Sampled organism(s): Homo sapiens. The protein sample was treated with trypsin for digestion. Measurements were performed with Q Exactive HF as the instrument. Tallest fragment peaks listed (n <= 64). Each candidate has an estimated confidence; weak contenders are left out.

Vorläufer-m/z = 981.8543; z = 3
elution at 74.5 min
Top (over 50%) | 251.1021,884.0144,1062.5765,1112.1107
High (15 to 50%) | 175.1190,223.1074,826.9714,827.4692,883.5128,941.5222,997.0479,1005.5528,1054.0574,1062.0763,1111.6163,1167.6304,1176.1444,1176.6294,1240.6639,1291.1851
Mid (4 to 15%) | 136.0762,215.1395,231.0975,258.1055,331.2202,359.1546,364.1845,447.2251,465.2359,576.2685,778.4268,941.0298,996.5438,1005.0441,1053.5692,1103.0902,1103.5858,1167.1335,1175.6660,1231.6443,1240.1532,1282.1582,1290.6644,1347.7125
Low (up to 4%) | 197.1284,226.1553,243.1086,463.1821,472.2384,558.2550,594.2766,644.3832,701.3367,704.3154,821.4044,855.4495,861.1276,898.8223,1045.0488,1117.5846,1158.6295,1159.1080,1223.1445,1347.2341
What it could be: {"SYLTEQVNQDLPKEVLAELEALERR": "confident, 99%"}
Formula: C128H211N35O44; Calculated mass: 2942.5349 Da; Mass error: +2.1 ppm; Explained intensity: 75%; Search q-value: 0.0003; Species: Homo sapiens; Precursor neutral mass: 2942.541 Da
What each peak is: y1 at 175.1190 | y2 at 331.2202 | y5 at 644.3832 | y14^2 at 826.9714 | y15^2 at 883.5128 | y16^2 at 941.0298 | y17^2 at 1005.0441 | y18^2 at 1062.0763 | y19^2 at 1111.6163 | y21^2 at 1240.1532 | y22^2 at 1290.6644 | y23^2 at 1347.2341 | b2 at 251.1021 | b3 at 364.1845 | b4 at 465.2359 | b5 at 594.2766 | b7 at 821.4044 | y17-17^2 at 996.5438 | y18-17^2 at 1053.5692 | y19-17^2 at 1103.0902 | y20-17^2 at 1167.1335 | y21-17^2 at 1231.6443 | y22-17^2 at 1282.1582 | b4-18 at 447.2251 | b5-18 at 576.2685 | b6-18 at 704.3154 | a2 at 223.1074 | internal LT-18 at 197.1284 | internal LT at 215.1395 | internal PK at 226.1553 | internal TE at 231.0975 | internal NQ at 243.1086 | internal TEQ at 359.1546 | internal LTEQ at 472.2384 | immonium Y at 136.0762 | y14^2 iso1 at 827.4692 | y15^2 iso1 at 884.0144 | y17^2 iso1 at 1005.5528 | y18^2 iso1 at 1062.5765 | y19-17^2 iso1 at 1103.5858 | y19^2 iso1 at 1112.1107 | y20-17^2 iso1 at 1167.6304